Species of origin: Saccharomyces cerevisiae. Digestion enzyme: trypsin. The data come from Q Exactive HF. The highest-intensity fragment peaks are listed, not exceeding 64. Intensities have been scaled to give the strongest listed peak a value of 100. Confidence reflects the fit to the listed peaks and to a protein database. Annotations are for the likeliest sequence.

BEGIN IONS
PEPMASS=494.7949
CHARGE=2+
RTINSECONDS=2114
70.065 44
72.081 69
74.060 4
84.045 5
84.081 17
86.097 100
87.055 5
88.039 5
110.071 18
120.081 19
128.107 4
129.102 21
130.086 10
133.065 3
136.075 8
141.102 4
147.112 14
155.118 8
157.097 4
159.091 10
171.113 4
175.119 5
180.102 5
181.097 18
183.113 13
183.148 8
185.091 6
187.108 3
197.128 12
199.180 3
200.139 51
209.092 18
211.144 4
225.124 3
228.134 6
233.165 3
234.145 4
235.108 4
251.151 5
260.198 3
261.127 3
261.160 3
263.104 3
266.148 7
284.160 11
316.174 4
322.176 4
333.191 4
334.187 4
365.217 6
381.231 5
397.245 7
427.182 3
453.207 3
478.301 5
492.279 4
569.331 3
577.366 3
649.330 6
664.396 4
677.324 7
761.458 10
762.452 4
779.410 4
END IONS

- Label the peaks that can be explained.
  86.097 imm(L/I), 72.081 imm(V), 200.139 a2, 70.065 imm(P), 129.102 y1-H2O, 120.081 imm(F), 84.081 imm(K-NH3), 147.112 y1, 284.160 int(PSV), 130.086 y1-NH3, 761.458 y7, 183.148 int(LP-CO), 266.148 int(PSV-H2O), 397.245 int(LPSV), 365.217 y3, 185.091 int(PS), 228.134 b2, 381.231 y7²⁺, 87.055 a1, 478.301 y4, 211.144 int(LP), 664.396 y6, 157.097 int(PS-CO), 187.108 int(SV), 233.165 int(LF-CO), 577.366 y5, 261.160 int(LF)

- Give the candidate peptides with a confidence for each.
  NLPSVLFAK
Match confidence: almost certain, 99%

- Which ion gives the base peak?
  mz=86.097; ion=imm(L/I); description=the immonium ion of leucine or isoleucine

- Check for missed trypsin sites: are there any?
  No site was missed.

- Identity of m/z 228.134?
  The m/z 228.134 peak is b2, meaning the first 2 residues (NL), charge 1+.